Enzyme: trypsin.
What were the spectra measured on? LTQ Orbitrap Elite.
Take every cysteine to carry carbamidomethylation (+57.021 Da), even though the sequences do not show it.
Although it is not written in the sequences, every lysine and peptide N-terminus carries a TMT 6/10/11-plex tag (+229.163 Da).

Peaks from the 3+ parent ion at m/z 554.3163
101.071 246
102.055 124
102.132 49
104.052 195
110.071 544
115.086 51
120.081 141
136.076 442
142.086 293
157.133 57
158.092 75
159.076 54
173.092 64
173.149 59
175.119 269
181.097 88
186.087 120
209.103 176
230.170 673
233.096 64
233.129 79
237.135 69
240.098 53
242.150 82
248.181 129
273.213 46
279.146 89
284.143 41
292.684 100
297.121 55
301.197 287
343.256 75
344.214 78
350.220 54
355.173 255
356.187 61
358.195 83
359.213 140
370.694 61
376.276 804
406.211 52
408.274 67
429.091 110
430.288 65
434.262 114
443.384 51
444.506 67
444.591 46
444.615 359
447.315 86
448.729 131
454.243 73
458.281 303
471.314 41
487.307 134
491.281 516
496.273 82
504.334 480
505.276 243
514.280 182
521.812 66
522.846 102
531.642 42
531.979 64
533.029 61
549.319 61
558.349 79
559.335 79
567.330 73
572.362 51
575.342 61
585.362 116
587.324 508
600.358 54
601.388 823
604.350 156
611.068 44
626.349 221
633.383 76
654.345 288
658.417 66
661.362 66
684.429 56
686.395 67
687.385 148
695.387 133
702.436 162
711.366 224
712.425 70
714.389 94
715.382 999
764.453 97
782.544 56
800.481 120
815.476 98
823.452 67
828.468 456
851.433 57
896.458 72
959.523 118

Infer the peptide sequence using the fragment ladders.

The precursor, m/z 554.3163 with charge state 3+, has neutral mass 1659.927 Da.

y series, C-terminal residue first, counted from water plus a proton (19.018):
y1 376.276: +357.258 = K(+229.16)
y2 504.334: +128.058 = Q
y3 601.388: +97.054 = P
y4 702.436: +101.048 = T
MH+ exceeds the last y ion by 958.50, corresponding to an unread stretch

The b-ion series, read from the N-terminus, with a start of 1.007 (one proton):
b1 359.213: +358.206 = E with the terminal +229.16
b2 458.281: +99.068 = V
b3 587.324: +129.043 = E
b4 715.382: +128.058 = Q
b5 828.468: +113.086 = L/I

From b 828.468, y 702.436 and the neutral mass: 131.04 = M

The peptide in the match is EVEQLMTPQK, at 1659.927 Da by calculation. The steps do not tell L from I, so the letters chosen there are not shown by the ladders.

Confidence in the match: near certain
Ion assignments: y1 (376.276) | y2 (504.334) | y3 (601.388) | y3^2 (301.197) | y4 (702.436) | b1 (359.213) | b2 (458.281) | b3 (587.324) | b4 (715.382) | b5 (828.468) | y2-17 (487.307) | y3-17^2 (292.684) | y4-18 (684.429) | a2 (430.288) | a3 (559.335) | a4 (687.385) | immonium Q (101.071) | immonium E (102.055) | immonium M (104.052) | whole tag (230.170)